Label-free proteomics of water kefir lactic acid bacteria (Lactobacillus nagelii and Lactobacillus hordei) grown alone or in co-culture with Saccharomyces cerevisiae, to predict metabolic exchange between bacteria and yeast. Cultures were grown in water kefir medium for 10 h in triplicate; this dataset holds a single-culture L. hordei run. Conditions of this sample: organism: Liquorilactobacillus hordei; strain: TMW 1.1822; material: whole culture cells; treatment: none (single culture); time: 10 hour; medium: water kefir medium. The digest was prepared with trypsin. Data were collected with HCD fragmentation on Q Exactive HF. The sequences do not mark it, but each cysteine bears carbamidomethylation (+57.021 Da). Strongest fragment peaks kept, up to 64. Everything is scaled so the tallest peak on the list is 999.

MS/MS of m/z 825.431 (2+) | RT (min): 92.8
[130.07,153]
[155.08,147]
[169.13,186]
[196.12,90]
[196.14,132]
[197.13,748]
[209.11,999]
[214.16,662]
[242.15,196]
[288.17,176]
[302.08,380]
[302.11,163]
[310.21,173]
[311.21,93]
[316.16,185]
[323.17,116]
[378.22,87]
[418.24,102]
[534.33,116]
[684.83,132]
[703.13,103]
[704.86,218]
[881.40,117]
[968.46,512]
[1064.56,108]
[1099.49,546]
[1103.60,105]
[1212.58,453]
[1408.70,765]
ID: QIPVIMGCYGIGVSR (90%)
Modified residues: only the fixed ones
Elemental formula: C72H120N20O20S2
Theoretical neutral mass: 1648.8429 Da
Share of listed intensity explained: 60%
Bonds covered: 5 of 14
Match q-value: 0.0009
Protein: Proline--tRNA ligase (proS, A0A3Q8C9P8)
Taxon: Liquorilactobacillus hordei
Observed mass: 1648.847 Da
Order not fixed by the main ion series: Q1-I2, P3-V4, G7-I11, G12-R15
Annotation:
m/z 1408.70: y13
m/z 197.13: int PV
m/z 214.16: a2
m/z 1099.49: y10
m/z 968.46: y9
m/z 1212.58: y11
m/z 704.86: y13²⁺
m/z 242.15: b2
m/z 169.13: int PV-CO
m/z 310.21: int IPV
m/z 534.33: b5-NH3
m/z 418.24: y4
m/z 311.21: a3